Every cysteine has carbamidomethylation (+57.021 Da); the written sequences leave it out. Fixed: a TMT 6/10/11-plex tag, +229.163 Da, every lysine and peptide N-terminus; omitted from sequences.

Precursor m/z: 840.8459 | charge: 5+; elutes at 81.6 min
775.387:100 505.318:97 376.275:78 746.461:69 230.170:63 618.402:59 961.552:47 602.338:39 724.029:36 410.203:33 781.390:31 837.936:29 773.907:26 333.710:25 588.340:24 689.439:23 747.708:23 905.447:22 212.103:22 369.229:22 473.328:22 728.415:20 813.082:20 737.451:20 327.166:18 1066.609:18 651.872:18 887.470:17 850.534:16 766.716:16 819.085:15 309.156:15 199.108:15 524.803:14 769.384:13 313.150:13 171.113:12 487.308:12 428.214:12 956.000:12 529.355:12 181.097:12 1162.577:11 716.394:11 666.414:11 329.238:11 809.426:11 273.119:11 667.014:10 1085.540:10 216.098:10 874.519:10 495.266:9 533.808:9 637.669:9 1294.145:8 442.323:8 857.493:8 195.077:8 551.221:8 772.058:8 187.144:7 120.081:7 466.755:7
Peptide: VISHAISEHVEDAGVHSGDATLMLPTQTISQGAIEK - almost certain
Modifications: only the fixed ones
Theoretical neutral mass: 4199.1938 Da
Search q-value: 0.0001
Protein match: Carbamoyl-phosphate synthase [ammonia], mitochondrial (Cps1, Q8C196)
Protein positions: 1187-1222
Measured neutral mass: 4199.193 Da
Order not fixed by the main ion series: S7-E8, S17-D19, M23-Q27, T28-I29
Assignments:
  376.275 y1
  505.318 y2
  618.402 y3
  689.439 y4
  746.461 y5
  874.519 y6
  961.552 y7
  588.340 y9 2+
  329.238 b1
  442.323 b2
  529.355 b3
  666.414 b4
  333.710 b4 2+
  737.451 b5
  369.229 b5 2+
  850.534 b6
  1066.609 b8
  533.808 b8 2+
  602.338 b9 2+
  651.872 b10 2+
  716.394 b11 2+
  773.907 b12 2+
  809.426 b13 2+
  837.936 b14 2+
  887.470 b15 2+
  956.000 b16 2+
  637.669 b16 3+
  1085.540 b19 2+
  724.029 b19 3+
  747.708 b20 3+
  781.390 b21 3+
  819.085 b22 3+
  487.308 y2-H2O
  857.493 y6-NH3
  524.803 b8-H2O 2+
  1162.577 b21-H2O 2+
  171.113 PT-CO internal
  181.097 PT-H2O internal
  199.108 PT internal
  216.098 SQ internal
  273.119 SQG internal
  309.156 PTQ-H2O internal
  327.166 PTQ internal
  428.214 PTQT internal
  230.170 whole tag

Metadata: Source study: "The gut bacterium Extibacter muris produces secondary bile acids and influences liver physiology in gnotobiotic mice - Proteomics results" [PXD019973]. The sample comes from Mus musculus. Experimental condition: material: liver. Digestion was done with trypsin. Mass spectrometer used: Q Exactive HF.